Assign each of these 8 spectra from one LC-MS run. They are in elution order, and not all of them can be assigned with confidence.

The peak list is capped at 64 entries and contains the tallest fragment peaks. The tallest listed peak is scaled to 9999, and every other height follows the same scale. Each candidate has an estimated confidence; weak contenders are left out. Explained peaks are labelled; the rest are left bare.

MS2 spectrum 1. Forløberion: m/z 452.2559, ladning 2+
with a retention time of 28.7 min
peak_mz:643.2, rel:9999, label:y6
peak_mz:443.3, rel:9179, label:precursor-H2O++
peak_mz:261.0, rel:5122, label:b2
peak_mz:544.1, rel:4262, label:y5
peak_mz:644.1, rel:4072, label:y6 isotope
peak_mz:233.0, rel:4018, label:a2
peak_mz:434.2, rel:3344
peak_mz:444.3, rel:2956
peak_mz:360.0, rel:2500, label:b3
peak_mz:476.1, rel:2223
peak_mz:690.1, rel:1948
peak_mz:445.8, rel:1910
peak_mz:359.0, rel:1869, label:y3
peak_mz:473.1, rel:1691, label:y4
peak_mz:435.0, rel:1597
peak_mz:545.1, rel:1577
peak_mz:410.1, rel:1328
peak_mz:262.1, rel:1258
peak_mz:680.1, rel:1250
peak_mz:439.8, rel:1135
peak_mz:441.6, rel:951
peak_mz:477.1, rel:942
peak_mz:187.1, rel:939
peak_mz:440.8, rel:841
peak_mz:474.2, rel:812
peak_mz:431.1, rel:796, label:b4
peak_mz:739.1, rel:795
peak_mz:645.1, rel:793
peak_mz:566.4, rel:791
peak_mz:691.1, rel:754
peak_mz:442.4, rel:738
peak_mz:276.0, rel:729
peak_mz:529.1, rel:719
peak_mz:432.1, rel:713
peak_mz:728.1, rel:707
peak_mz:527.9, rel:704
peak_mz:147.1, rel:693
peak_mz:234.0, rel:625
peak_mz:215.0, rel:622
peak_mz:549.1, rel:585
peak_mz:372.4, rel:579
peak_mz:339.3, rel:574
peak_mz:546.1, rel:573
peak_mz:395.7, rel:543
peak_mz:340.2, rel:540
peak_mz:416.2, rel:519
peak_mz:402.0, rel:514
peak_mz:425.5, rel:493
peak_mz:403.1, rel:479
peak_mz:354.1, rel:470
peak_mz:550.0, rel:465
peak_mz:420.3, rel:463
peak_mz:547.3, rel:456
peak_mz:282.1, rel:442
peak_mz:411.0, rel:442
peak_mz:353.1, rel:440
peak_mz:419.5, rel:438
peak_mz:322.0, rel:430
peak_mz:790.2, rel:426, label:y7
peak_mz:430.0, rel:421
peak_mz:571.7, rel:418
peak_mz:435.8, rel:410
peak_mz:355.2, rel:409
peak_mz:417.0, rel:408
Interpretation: IFVANPSR - 90%
Modified residues: none; Mass error: -0.2 ppm; Share of listed intensity explained: 49%; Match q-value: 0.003; Precursor neutral mass: 902.497 Da

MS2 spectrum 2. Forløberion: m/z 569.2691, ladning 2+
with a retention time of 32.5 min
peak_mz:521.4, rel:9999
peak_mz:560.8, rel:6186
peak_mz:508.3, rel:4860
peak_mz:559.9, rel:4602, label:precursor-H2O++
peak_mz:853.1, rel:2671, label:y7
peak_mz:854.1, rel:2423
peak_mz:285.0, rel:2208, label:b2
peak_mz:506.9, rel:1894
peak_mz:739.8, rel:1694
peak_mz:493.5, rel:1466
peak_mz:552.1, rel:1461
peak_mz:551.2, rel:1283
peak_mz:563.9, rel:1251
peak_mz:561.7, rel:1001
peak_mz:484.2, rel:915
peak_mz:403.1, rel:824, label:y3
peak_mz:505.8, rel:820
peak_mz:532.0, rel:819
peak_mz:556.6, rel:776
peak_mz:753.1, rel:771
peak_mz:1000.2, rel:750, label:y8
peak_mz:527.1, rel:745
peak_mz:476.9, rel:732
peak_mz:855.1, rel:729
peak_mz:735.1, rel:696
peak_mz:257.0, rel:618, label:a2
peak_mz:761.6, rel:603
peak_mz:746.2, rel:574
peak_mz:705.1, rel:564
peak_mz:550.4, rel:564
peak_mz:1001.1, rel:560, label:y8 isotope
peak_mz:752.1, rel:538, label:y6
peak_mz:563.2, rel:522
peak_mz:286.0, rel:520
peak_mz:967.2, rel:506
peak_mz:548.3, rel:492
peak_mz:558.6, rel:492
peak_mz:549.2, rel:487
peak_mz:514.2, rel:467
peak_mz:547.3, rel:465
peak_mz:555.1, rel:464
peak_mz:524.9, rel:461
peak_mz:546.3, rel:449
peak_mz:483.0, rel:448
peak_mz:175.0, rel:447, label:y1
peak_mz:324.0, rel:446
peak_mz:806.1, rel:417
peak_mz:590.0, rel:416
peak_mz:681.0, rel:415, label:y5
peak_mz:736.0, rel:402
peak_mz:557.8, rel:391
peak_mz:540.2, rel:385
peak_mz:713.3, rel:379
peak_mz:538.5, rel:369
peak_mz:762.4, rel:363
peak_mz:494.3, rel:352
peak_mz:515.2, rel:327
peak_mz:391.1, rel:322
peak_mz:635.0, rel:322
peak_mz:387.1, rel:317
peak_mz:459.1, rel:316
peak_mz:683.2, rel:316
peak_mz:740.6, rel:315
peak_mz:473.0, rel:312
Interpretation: HFTAYDLDR - 50%
Precursor neutral mass: 1136.524 Da

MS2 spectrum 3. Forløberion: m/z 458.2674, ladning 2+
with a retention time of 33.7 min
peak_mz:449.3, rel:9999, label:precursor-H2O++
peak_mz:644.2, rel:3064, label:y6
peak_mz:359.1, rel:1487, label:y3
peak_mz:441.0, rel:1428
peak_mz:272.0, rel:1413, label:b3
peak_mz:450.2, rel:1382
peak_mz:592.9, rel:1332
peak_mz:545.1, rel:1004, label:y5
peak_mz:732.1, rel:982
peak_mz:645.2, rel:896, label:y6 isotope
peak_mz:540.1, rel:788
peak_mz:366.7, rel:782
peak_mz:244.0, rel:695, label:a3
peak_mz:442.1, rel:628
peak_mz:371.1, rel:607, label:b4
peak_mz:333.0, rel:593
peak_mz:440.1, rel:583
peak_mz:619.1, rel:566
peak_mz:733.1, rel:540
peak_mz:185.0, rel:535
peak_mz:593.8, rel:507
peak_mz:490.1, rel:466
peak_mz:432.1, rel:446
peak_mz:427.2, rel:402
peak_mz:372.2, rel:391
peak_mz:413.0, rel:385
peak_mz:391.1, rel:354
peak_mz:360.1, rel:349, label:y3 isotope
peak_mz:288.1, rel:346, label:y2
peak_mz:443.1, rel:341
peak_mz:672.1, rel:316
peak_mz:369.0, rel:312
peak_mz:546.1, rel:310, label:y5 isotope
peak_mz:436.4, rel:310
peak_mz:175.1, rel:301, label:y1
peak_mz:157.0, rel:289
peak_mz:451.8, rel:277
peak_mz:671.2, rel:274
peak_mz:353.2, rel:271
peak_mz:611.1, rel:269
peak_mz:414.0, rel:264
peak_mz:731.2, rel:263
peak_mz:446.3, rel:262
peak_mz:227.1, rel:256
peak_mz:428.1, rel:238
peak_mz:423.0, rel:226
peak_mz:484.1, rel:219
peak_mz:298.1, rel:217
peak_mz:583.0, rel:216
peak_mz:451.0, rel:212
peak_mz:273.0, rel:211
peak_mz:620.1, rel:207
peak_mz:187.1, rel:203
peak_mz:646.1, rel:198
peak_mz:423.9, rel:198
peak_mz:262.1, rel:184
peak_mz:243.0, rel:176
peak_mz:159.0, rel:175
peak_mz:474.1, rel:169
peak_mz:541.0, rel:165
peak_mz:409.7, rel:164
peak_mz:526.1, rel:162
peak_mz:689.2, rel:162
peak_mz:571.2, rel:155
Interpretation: TAVVADALR - 75%; or SAIVGEAIR - 10%; or ALSVSVPSR - 5%
The evidence is split between these peptides.
Precursor neutral mass: 914.520 Da

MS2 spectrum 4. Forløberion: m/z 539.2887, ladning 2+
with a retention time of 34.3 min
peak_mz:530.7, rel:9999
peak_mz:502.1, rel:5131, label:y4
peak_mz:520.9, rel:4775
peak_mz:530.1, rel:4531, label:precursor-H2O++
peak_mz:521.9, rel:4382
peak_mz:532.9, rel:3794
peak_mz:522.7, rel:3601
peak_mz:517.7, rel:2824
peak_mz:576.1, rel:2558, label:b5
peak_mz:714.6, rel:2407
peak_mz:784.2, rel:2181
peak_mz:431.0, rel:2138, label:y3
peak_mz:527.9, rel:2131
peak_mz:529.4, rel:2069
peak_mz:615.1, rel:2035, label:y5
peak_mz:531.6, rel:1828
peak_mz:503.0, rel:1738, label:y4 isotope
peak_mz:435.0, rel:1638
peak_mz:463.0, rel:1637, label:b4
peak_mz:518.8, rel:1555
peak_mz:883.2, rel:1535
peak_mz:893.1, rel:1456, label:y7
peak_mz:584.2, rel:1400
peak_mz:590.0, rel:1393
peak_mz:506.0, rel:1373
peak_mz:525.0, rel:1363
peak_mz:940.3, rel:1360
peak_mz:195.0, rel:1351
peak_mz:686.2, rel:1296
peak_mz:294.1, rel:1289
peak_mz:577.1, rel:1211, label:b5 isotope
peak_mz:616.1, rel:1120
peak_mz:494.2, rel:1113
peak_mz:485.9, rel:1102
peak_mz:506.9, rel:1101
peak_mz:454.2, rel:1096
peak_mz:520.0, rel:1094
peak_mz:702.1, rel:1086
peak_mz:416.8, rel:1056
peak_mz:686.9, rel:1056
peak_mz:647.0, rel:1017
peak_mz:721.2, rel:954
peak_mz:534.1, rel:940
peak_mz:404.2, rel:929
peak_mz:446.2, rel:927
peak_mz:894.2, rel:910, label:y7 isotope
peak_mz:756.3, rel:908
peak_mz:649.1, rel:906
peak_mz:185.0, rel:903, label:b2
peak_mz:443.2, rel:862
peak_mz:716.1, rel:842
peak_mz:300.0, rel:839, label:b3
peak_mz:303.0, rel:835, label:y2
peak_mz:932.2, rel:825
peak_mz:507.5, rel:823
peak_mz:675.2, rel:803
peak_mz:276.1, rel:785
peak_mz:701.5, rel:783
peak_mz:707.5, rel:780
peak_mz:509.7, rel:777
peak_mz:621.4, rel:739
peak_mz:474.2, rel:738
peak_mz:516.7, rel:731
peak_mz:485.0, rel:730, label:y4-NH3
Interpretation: LADYLAQQR - 70%
Precursor neutral mass: 1076.563 Da

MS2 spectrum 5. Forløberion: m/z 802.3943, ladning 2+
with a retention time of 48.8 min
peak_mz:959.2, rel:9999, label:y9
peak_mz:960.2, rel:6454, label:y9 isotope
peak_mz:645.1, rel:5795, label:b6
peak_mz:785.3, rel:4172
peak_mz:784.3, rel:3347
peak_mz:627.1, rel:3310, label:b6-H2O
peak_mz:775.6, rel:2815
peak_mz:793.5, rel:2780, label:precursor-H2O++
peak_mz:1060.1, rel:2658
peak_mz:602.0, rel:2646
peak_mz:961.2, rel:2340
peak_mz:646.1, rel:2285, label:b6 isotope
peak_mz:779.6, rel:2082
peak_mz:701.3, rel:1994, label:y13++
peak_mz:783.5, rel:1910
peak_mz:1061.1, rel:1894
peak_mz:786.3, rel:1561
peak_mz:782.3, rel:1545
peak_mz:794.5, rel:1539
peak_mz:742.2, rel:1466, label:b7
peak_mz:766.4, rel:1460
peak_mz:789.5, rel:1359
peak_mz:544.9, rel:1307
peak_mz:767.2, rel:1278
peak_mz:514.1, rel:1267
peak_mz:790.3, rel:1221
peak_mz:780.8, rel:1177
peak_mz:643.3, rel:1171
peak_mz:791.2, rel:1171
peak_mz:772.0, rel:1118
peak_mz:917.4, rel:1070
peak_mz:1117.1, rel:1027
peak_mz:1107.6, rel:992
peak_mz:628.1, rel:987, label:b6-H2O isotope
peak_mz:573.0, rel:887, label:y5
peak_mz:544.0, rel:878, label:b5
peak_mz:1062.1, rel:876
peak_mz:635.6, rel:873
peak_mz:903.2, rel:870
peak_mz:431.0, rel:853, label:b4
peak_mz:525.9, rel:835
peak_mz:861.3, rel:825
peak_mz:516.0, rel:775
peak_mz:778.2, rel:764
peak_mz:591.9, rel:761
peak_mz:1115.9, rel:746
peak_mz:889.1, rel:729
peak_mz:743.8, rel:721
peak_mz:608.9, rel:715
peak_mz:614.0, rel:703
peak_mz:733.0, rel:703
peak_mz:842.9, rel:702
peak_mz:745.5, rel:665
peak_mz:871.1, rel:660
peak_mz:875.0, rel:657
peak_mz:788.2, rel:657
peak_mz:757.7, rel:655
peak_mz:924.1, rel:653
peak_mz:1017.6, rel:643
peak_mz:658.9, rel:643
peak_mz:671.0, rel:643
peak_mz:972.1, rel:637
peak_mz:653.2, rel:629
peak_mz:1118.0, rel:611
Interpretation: SDLDLTPSSDGEVIR - 80%
Precursor neutral mass: 1602.774 Da

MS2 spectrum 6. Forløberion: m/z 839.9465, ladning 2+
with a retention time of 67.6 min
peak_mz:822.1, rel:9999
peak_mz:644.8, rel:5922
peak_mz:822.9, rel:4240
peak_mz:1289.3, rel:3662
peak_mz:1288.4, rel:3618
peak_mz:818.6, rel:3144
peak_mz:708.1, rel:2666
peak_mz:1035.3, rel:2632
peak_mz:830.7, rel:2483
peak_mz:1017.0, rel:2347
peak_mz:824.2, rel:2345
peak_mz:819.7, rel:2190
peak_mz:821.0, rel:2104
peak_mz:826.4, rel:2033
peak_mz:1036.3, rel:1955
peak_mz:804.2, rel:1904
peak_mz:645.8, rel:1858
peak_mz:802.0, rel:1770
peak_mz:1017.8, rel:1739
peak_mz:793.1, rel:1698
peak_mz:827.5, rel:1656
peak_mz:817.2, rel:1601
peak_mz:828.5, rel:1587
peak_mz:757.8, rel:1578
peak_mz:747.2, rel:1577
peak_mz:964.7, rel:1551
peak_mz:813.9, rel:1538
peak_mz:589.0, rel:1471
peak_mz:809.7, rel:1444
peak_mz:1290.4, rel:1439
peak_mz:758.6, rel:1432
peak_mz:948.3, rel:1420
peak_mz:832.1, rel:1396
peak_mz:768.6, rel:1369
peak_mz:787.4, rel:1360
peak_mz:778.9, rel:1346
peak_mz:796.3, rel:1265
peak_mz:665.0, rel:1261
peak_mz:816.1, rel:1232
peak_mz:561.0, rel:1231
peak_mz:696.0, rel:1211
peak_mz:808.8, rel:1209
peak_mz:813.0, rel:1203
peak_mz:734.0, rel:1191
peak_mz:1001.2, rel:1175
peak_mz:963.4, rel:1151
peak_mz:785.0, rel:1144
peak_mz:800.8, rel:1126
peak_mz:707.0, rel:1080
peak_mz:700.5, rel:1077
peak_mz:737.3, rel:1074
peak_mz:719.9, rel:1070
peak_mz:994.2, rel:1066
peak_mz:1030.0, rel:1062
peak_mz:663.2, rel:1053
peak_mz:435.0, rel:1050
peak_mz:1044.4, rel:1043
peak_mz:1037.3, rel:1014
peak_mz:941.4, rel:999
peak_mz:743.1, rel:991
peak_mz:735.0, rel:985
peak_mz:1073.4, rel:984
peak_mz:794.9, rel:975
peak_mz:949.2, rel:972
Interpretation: no confident match
Precursor neutral mass: 1677.878 Da

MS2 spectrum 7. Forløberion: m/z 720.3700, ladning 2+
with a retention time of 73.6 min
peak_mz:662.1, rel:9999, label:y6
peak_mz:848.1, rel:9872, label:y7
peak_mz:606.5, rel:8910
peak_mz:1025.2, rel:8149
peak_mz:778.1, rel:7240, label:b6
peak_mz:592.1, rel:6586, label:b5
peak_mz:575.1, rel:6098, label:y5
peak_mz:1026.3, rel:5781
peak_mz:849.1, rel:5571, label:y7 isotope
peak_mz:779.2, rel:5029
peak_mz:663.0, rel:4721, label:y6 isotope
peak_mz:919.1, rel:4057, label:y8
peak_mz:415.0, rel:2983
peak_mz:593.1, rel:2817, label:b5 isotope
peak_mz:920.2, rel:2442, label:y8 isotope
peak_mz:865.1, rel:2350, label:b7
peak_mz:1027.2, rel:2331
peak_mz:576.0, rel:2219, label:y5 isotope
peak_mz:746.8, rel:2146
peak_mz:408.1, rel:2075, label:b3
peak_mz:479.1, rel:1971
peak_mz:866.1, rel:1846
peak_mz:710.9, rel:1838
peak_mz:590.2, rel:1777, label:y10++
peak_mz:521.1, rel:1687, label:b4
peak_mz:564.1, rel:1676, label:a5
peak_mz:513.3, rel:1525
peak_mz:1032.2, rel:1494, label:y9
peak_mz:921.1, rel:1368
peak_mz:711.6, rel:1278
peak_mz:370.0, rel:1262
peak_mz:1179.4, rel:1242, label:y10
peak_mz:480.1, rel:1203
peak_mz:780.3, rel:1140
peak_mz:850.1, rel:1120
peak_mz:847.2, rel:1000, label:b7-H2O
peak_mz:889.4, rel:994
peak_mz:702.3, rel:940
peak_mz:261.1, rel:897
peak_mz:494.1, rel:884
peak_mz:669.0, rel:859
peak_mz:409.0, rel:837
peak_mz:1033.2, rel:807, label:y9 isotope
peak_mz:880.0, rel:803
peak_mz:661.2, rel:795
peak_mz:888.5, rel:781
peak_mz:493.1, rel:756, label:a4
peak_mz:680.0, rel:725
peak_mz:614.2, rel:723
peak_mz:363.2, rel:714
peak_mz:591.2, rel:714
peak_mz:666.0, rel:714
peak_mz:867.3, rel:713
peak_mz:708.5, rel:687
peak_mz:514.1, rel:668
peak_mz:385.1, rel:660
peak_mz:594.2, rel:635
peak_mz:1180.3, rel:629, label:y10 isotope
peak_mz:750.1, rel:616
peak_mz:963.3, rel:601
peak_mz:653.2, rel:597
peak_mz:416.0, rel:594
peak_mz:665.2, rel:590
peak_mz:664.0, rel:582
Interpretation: IFFIAWSPDTSR - 95%
Modified residues: none; Mass error: +0.7 ppm; Share of listed intensity explained: 53%; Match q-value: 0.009; Precursor neutral mass: 1438.725 Da

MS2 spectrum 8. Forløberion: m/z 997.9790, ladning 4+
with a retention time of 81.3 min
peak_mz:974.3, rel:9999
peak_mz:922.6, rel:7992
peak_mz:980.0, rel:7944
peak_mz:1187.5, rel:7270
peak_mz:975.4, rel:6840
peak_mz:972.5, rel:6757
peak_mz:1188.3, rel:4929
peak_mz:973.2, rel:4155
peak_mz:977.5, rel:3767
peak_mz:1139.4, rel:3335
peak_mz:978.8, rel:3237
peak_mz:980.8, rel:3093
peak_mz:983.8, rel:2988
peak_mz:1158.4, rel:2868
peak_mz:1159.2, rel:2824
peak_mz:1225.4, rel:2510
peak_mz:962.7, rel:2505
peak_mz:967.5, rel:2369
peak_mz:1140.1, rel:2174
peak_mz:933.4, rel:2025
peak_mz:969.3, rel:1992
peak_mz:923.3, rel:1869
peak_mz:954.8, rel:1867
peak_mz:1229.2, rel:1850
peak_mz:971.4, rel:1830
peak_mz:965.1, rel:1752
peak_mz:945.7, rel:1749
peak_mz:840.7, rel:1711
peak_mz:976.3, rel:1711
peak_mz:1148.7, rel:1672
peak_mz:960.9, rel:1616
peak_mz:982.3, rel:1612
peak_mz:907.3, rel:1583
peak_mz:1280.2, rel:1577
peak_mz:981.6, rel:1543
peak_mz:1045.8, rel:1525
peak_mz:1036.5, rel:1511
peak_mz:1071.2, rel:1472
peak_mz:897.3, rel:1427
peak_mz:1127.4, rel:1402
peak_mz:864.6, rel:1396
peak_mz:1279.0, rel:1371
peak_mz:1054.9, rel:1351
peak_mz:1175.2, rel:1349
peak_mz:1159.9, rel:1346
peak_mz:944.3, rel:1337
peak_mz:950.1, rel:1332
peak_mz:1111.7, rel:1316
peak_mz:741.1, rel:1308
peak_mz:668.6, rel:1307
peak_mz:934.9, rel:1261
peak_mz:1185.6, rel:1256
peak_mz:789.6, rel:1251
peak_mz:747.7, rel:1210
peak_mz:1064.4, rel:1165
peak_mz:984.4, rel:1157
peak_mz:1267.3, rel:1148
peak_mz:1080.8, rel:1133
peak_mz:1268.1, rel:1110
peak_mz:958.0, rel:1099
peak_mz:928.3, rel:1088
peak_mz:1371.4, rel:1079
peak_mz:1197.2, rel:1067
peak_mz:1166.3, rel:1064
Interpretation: none found
Precursor neutral mass: 3987.887 Da

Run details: Digestion enzyme: trypsin. The peptide ions were fragmented by CID. Low-resolution MS/MS; allow 0.5 m/z on fragment masses.